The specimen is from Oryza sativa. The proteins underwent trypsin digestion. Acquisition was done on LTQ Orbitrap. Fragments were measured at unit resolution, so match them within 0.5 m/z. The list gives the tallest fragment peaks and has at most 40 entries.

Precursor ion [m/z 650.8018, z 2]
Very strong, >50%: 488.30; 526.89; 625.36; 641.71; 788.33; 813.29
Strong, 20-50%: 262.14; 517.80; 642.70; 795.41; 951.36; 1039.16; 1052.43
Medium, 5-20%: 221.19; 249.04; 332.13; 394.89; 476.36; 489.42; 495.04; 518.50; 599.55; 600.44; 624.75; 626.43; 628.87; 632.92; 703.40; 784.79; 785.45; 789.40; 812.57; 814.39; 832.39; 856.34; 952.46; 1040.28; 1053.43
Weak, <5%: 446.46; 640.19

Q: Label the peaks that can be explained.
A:
* 262.14 = y2
* 488.30 = y4
* 625.36 = y5
* 788.33 = y6
* 394.89 = y6 2+
* 951.36 = y7
* 476.36 = y7 2+
* 1052.43 = y8
* 526.89 = y8 2+
* 249.04 = b2
* 813.29 = b6
* 517.80 = y8-H2O 2+
* 332.13 = b3-H2O
* 495.04 = b4-H2O
* 221.19 = a2
* 785.45 = a6
* 641.71 = precursor-H2O 2+
* 489.42 = y4 isotope
* 626.43 = y5 isotope
* 789.40 = y6 isotope
* 814.39 = b6 isotope
* 952.46 = y7 isotope
* 1053.43 = y8 isotope

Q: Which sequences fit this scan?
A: {"TFTYYHPESR": "99%"}

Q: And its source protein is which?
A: Aspartate aminotransferase (Os06g0548000, Q0DBN4), residues 209 to 218; the same sequence is also encoded elsewhere (other genes: 3).

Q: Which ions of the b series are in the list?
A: b2 and b6.

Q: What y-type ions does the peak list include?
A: y2, y4, y5, y6, y7 and y8.